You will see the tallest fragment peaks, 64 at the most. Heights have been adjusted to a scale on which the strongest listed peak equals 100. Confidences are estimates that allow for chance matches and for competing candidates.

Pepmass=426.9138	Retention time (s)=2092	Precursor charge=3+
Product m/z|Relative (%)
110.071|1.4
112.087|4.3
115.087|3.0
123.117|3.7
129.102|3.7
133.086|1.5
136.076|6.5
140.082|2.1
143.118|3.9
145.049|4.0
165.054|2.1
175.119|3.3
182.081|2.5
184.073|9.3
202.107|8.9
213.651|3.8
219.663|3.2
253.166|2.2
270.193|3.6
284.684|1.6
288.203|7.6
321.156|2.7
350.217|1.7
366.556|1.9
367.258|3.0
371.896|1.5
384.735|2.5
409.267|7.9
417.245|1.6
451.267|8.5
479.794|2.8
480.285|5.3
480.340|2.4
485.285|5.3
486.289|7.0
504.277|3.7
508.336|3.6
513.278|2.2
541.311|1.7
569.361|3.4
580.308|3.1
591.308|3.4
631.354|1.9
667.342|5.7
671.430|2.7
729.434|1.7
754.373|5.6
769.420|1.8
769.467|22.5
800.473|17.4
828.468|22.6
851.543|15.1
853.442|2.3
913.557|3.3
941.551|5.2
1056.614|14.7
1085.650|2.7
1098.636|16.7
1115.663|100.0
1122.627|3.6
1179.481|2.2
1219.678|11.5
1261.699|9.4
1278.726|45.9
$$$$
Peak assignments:
- imm. R-NH3, 112.087
- imm. Y, 136.076
- y1, 182.081
- b3(2+), 213.651
- b2-NH3, 253.166
- b2, 270.193
- y2-NH3, 321.156
- b6(2+), 350.217
- b3-NH3, 409.267
- y3, 451.267
- b4-NH3, 508.336
- y4, 580.308
- y5, 667.342
- y6, 754.373
- a7, 800.473
- b7, 828.468
- y7, 853.442
- a8, 913.557
- b8, 941.551
- y9, 1122.627
- precursor, 1278.726
Peptide matches:
1. RLRVSSEIRY, probability 0.99
Elemental formula: C55H95N19O16
Error: -0.7 ppm
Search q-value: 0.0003
From protein: Protein Aster-A (GRAMD1A, Q96CP6)
Protein positions: 490-499
Organism: Homo sapiens
Observed mass: 1277.720 Da

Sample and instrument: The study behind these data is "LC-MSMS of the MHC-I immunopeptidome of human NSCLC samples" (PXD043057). The sample material stems from Homo sapiens. Prep note: protease digestion skipped. Measured on orbitrap.